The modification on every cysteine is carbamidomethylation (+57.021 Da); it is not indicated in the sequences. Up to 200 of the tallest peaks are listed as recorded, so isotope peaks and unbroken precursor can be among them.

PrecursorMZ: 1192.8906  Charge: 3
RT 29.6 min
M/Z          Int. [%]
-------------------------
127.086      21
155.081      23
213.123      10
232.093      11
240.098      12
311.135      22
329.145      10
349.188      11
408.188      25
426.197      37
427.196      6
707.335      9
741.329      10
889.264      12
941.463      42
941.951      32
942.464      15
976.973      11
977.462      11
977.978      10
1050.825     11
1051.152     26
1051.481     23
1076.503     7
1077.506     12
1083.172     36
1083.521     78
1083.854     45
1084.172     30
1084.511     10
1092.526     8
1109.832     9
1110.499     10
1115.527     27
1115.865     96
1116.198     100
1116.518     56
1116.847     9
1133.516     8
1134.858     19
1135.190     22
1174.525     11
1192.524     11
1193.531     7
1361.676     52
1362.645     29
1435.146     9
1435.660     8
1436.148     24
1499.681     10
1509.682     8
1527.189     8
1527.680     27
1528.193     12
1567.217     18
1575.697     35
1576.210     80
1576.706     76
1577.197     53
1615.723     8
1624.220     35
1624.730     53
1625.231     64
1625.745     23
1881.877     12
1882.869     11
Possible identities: no reliable match
Measured neutral mass: 3575.650 Da

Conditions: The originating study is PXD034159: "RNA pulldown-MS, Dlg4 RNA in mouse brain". The sample under study is from Mus musculus. Conditions of this sample: material: brain lysate; extract: RNA pulldown eluate (biotin elution). Peptides were produced with trypsin as the protease. Instrument for these spectra: Q Exactive HF.